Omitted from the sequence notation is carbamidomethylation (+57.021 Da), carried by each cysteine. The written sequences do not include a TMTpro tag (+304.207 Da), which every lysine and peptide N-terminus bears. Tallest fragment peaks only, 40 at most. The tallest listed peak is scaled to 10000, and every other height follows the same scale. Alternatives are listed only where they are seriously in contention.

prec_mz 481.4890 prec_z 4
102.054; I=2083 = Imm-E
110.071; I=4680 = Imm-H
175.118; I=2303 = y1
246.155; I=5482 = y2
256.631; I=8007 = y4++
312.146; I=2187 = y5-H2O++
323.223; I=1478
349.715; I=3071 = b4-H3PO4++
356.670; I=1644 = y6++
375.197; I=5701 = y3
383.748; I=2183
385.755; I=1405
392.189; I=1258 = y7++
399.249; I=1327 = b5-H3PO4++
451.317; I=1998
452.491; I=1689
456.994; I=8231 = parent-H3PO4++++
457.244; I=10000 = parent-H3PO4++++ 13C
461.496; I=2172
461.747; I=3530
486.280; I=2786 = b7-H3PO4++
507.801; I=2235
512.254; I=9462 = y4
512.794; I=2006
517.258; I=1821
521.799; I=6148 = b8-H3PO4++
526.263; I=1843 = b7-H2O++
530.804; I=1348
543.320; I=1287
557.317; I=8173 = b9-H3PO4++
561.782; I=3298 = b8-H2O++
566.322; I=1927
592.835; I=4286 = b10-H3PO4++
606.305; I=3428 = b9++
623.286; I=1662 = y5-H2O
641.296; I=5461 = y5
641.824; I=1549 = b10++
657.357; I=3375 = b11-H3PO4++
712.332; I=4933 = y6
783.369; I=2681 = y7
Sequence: RPAS[+79.9663]VSSAAAEHEAR [0.95]
Molecular formula: C70[13C]7H129N24[15N]2O29P
Precursor mass error: -3.3 ppm
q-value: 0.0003
Measured neutral mass: 1921.927 Da

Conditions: Experimental condition: fraction: 1. Digest: trypsin. The fragmentation method was HCD.